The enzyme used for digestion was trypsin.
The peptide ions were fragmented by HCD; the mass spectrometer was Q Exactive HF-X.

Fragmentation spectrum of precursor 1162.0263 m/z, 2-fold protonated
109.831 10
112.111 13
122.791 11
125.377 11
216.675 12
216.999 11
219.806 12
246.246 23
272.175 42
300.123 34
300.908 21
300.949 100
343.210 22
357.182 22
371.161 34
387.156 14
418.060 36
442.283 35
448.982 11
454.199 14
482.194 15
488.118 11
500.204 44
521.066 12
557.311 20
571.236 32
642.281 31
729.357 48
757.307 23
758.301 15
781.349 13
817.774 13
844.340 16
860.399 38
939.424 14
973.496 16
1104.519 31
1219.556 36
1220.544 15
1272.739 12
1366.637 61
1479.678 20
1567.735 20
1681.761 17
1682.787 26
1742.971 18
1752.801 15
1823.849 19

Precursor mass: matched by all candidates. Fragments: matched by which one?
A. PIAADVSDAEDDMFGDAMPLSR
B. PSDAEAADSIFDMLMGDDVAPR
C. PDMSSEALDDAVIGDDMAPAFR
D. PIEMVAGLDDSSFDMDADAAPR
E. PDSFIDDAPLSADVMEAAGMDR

Answer: B

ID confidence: high
Explained peaks: 1366.64: y12, 729.36: y7, 500.20: b5, 272.18: y2, 860.40: y8, 1219.56: y11, 442.28: y4, 371.16: b4, 300.12: b3, 571.24: b6, 1104.52: y10, 642.28: b7, 757.31: b8, 343.21: y3, 557.31: y5, 1823.85: y17, 1681.76: y15, 973.50: y9, 844.34: b9, 1752.80: y16, 482.19: b5-H2O, 939.42: b10-H2O, 387.16: DAEA internal